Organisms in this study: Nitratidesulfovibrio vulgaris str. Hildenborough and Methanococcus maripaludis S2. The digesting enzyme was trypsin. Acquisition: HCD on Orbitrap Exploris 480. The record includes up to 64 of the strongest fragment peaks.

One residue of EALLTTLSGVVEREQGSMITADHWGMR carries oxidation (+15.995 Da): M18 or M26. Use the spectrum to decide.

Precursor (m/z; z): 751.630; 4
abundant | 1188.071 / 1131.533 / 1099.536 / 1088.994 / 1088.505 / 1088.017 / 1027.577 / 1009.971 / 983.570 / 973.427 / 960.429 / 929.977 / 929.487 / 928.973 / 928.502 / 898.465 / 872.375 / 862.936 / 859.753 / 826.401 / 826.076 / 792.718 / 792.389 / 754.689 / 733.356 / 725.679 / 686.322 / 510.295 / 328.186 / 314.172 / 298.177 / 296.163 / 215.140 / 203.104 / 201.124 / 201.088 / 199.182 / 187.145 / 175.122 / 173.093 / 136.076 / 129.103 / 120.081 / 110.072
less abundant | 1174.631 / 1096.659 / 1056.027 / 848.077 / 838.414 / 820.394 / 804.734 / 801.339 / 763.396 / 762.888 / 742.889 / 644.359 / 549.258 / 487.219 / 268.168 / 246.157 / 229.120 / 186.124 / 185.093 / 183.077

site: M18 | peptide: EALLTTLSGVVEREQGSM(ox)ITADHWGMR. Checked against y5 at 686.322, y7 at 872.375 and y8 at 973.427: M18 fits, no fit for M26.

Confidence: 0.99
Peak identities:
imm H 110.07
a2 173.09
y1 175.12
b2-H2O 183.08
int(TT-H2O) 185.09
int(LT-CO) 187.15
b2 201.09
int(LS) 201.12
int(TT) 203.10
int(LT) 215.14
int(VE) 229.12
b3-H2O 296.16
b3 314.17
int(VVE) 328.19
y8++ 487.22
b5-H2O 510.30
y4 549.26
y5 686.32
y19+++ 725.68
y20+++ 754.69
y21+++ 792.39
y21+++ isotope 792.72
y6 801.34
y22+++ 826.08
y23+++ 859.75
y7 872.38
y16++ 960.43
y8 973.43
y17++ 1009.97
y19++ 1088.02
y20-CH4SO++ 1099.54
y20++ 1131.53
y21++ 1188.07